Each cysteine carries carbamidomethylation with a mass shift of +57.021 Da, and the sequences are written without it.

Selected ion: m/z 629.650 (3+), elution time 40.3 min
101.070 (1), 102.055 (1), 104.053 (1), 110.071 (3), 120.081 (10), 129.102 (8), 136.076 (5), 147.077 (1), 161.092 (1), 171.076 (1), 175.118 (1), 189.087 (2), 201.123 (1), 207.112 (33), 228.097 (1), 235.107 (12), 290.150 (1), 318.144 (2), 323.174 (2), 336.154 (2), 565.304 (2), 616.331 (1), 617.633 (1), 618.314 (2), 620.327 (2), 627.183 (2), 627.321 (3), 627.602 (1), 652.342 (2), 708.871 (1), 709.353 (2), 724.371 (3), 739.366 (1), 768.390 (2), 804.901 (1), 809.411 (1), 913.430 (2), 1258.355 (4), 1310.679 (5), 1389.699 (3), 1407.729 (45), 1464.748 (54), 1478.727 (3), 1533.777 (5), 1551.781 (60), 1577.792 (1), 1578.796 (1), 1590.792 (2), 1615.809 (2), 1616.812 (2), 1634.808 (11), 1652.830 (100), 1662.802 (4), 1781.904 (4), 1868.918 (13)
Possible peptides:
* SFTSGPGARISSSSFSRVG (99%)
Modified residues: none
Chemical formula: C80H127N25O28
Explained intensity: 82%
Cleavages seen: 9 of 18
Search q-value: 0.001
Peaks accounted for:
101.070 1 ?
102.055 1 ?
104.053 1 ?
110.071 3 ?
120.081 10 F immonium
129.102 8 ?
136.076 5 ?
147.077 1 ?
161.092 1 TS-28 internal
171.076 1 TS-18 internal
175.118 1 ?
189.087 2 TS internal
201.123 1 IS internal
207.112 33 a2
228.097 1 ?
235.107 12 b2
290.150 1 ?
318.144 2 b3-18
323.174 2 ?
336.154 2 b3
565.304 2 y5
616.331 1 ?
617.633 1 ?
618.314 2 ?
620.327 2 ?
627.183 2 ?
627.321 3 ?
627.602 1 ?
652.342 2 y6
708.871 1 ?
709.353 2 ?
724.371 3 y15-17^2
739.366 1 y7
768.390 2 ?
804.901 1 ?
809.411 1 ?
913.430 2 y9
1258.355 4 ?
1310.679 5 y13
1389.699 3 ?
1407.729 45 y14
1464.748 54 y15
1478.727 3 ?
1533.777 5 y16-18
1551.781 60 y16
1577.792 1 ?
1578.796 1 ?
1590.792 2 ?
1615.809 2 ?
1616.812 2 ?
1634.808 11 y17-18
1652.830 100 y17
1662.802 4 ?
1781.904 4 y18-18
1868.918 13 ?

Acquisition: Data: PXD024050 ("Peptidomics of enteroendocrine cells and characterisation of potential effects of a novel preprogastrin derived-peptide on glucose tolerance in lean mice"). Origin (species): Mus musculus. There was no protease digestion in this experiment. The instrument used was Q Exactive.